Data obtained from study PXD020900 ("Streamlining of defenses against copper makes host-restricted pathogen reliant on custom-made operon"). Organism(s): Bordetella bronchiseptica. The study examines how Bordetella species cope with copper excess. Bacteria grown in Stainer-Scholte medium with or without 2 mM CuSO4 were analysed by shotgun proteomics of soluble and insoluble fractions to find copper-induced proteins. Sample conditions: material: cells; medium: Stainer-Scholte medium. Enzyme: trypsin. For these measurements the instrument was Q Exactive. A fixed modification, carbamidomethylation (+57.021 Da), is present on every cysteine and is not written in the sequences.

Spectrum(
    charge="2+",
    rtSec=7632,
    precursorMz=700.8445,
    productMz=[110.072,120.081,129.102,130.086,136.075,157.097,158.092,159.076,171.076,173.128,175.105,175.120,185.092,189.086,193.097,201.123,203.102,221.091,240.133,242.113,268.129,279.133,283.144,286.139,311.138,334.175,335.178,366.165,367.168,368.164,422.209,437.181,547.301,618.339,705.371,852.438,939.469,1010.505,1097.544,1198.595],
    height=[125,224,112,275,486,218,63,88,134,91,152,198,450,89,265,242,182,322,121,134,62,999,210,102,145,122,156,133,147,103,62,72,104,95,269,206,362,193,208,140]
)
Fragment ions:
185.092  b2-H2O
939.469  y9
705.371  y7
120.081  Imm-F
1097.544  y11
852.438  y8
175.120  y1
1010.505  y10
203.102  b2
175.105  a2
1198.595  y12
547.301  y5
286.139  b3-H2O
618.339  y6
158.092  y1-NH3
Sequence: TTTSASFSAGLAMR [99%]
Chemical formula: C58H97N17O21S
Mass error: -1.5 ppm
Matched intensity: 38%
Source protein: Septum site-determining protein MinD (minD, A0ABR4RAY7)
Neutral mass: 1399.674 Da
Stretches of unproven order: G10-M13